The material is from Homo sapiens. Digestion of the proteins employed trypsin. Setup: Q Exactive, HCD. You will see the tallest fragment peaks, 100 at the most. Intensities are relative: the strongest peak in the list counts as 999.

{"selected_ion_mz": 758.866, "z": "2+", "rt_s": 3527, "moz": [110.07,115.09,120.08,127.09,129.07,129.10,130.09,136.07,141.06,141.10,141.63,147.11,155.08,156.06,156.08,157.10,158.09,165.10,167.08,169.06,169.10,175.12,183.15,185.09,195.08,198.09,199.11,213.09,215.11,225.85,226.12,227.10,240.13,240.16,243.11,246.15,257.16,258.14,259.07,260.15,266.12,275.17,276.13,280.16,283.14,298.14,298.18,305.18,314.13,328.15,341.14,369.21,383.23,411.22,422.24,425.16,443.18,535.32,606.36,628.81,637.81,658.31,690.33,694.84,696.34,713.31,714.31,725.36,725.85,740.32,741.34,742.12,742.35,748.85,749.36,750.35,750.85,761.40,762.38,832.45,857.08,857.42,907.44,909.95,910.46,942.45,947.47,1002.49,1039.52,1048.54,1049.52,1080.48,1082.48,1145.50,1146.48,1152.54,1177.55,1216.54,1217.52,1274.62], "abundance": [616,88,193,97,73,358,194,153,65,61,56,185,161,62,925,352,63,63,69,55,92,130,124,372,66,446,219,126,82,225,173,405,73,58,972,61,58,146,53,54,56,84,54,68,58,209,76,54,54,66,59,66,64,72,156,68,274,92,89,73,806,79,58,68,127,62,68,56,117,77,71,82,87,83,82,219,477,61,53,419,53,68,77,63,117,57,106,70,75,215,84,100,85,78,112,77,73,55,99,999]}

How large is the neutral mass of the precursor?
1515.717 Da, obtained as 2 × (m/z − 1.00728).

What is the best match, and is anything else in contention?
(cam)-ANPETDPEALFQK - 85%

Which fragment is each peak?
m/z 120.08: F immonium
m/z 129.07: b1
m/z 129.10: y1-H2O
m/z 130.09: y1-NH3
m/z 147.11: y1
m/z 215.11: a2
m/z 243.11: b2
m/z 257.16: y2-H2O
m/z 258.14: y2-NH3
m/z 275.17: y2
m/z 298.14: internal-PEA
m/z 314.13: internal-TDP
m/z 328.15: internal-PET
m/z 341.14: internal-NPE
m/z 411.22: internal-PEAL
m/z 422.24: y3
m/z 443.18: internal-PETD
m/z 535.32: y4
m/z 606.36: y5
m/z 628.81: y11-H2O(2+)
m/z 637.81: y11(2+)
m/z 694.84: y12(2+)
m/z 750.35: precursor-NH3(2+)
m/z 832.45: y7
m/z 947.47: y8
m/z 1274.62: y11

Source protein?
SAGA-associated factor 29 (SGF29, Q96ES7), residues 218 to 230.

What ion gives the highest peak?
You are looking at y11 at m/z 1274.62, which corresponds to the last 11 residues (PETDPEALFQK), charge 1+.

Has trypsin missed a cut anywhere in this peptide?
Zero missed sites.